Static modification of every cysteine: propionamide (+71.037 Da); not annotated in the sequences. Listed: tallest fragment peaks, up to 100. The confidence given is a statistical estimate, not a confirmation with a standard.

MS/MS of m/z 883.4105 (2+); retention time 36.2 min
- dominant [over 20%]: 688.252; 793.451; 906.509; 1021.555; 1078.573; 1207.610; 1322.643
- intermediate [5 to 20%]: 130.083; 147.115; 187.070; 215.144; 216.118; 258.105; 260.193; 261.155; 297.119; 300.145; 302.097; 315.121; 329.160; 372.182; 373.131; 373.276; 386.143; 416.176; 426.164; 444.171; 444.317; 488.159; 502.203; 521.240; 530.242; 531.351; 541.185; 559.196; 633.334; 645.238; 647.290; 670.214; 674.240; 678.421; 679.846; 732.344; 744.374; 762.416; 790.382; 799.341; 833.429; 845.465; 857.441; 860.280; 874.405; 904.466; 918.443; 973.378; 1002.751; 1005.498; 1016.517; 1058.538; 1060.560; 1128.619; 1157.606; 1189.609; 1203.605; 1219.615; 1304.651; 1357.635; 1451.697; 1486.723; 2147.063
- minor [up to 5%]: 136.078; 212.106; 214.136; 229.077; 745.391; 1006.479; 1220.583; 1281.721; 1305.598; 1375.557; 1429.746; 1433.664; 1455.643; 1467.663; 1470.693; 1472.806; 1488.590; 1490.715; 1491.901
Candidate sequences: {"ADAGEDEGDLDFSALLK": "99%"}
Formula: C75H116N18O31
Precursor mass error: +0.6 ppm
Share of listed intensity explained: 62%
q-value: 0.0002
Measured neutral mass: 1764.806 Da
Order not fixed by the main ion series: A1-D2
Ions assigned:
1322.643 → y12
1078.573 → y10
1207.610 → y11
793.451 → y7
688.252 → b7
1021.555 → y9
678.421 → y6
1451.697 → y13
790.382 → y15 2+
444.317 → y4
874.405 → prec-H2O 2+
531.351 → y5
187.070 → b2
373.276 → y3
258.105 → b3
444.171 → b5
1189.609 → y11-H2O
559.196 → b6
260.193 → y2
860.280 → b9
302.097 → GED internal
541.185 → b6-H2O
297.119 → b4-H2O
426.164 → b5-H2O
1304.651 → y12-H2O
147.115 → y1
416.176 → a5
973.378 → b10
1060.560 → y10-H2O
1305.598 → y12-NH3
1433.664 → y13-H2O
1488.590 → b15-H2O
1490.715 → y14-H2O

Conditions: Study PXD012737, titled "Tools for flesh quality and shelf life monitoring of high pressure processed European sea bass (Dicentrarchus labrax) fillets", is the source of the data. The sample analysed here came from Dicentrarchus labrax. Experimental condition: run type: pooled QC. enzyme=trypsin. These spectra were measured on TripleTOF 5600.